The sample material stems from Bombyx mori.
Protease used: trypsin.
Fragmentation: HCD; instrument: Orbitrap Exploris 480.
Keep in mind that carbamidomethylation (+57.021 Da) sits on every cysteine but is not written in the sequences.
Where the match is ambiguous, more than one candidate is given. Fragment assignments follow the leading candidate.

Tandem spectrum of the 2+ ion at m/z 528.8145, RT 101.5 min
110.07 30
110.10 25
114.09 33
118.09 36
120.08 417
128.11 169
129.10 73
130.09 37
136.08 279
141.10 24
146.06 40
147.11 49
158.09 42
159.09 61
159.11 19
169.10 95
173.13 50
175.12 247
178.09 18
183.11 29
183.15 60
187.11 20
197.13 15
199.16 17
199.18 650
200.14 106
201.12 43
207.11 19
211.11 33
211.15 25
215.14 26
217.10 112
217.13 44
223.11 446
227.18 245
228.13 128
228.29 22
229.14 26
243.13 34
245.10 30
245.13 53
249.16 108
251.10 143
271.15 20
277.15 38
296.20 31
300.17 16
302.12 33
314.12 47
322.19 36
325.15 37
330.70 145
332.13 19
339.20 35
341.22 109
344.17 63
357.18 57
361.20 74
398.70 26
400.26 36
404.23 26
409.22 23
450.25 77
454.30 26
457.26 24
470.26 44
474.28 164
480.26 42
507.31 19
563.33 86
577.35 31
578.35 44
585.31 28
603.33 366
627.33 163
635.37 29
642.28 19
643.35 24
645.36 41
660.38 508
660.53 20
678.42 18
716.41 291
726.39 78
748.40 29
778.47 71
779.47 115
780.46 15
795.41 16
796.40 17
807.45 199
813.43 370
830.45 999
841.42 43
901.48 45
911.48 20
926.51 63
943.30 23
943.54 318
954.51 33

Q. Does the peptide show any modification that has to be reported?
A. No, none to report.

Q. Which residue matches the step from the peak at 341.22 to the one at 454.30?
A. A gap of 113.08 fits leucine or isoleucine (L/I), residue mass 113.08.

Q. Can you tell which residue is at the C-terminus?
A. Arginine [R].

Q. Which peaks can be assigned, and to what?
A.
- 175.12: y1
- 361.20: y2
- 474.28: y3
- 603.33: y4
- 716.41: y5
- 830.45: y6
- 943.54: y7
- 227.18: b2
- 341.22: b3
- 454.30: b4
- 158.09: y1-NH3
- 344.17: y2-NH3
- 457.26: y3-NH3
- 585.31: y4-H2O
- 813.43: y6-NH3
- 926.51: y7-NH3
- 678.42: b6-H2O
- 199.18: a2
- 200.14: internal-LN-CO
- 215.14: internal-IE-CO
- 228.13: internal-LN
- 243.13: internal-IE
- 300.17: internal-LW
- 357.18: internal-NIE
- 470.26: internal-LNIE
- 159.09: imm(W)

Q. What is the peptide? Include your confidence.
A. ILNIELWR - 99%
Likely co-fragmented peptide: SYFPIQFR (2+, m/z 529.28): b2 251.10, y2 322.19, y3 450.25, y4 563.33, y5 660.38, y6 807.45